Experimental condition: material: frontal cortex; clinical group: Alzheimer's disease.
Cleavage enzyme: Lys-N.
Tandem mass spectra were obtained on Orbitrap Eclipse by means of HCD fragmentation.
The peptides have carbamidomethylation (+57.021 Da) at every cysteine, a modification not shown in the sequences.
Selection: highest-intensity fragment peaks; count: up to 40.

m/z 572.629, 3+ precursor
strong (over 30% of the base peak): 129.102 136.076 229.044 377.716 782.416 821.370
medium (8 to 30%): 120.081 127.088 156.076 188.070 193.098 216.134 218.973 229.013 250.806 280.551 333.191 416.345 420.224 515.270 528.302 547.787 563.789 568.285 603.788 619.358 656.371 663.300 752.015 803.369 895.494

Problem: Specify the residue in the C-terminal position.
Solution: Tryptophan (W).

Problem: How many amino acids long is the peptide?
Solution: Residue count: 15.

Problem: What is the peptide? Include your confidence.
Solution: KKAFSGYLGTDQSKW (prob. 99%)

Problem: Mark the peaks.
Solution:
- b2(2+), 129.102
- b7, 782.416
- y7, 821.370
- Imm-Y, 136.076
- Imm-F, 120.081
- b8, 895.494
- y3, 420.224
- b6, 619.358
- int. SK, 216.134
- y5, 663.300
- y7-H2O, 803.369
- y2, 333.191